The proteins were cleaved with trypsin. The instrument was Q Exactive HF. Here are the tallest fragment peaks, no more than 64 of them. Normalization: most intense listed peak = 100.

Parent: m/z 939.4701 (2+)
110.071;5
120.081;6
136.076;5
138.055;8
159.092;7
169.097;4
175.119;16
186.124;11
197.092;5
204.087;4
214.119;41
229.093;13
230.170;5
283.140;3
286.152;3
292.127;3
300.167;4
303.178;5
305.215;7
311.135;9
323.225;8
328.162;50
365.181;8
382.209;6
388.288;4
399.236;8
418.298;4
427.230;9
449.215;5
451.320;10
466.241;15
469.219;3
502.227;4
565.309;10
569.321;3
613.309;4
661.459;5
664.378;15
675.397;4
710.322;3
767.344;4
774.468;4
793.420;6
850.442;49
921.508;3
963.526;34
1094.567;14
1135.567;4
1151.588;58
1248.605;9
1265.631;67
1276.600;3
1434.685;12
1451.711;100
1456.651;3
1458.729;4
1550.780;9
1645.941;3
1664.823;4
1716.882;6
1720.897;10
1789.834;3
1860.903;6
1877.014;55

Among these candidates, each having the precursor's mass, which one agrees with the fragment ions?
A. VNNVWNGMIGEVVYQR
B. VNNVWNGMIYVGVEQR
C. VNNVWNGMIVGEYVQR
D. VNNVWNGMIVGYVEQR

Candidate A. Matched fragment ions of the b and y series: 18 for A, 14 for B, 15 for C and 14 for D.

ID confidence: very high
Peak identities: immonium Y (136.076) | immonium W (159.092) | y1 (175.119) | a2 (186.124) | b2-17 (197.092) | b2 (214.119) | internal NN (229.093) | y2-17 (286.152) | internal YQ (292.127) | a3 (300.167) | y2 (303.178) | b3-17 (311.135) | b3 (328.162) | a4 (399.236) | b4 (427.230) | y3-17 (449.215) | y3 (466.241) | y4 (565.309) | b5 (613.309) | y5 (664.378) | b6-17 (710.322) | b7-17 (767.344) | y6 (793.420) | y7 (850.442) | y8 (963.526) | y9 (1094.567) | y10 (1151.588) | y11-17 (1248.605) | y11 (1265.631) | y12-17 (1434.685) | y12 (1451.711) | y13 (1550.780) | y14 (1664.823)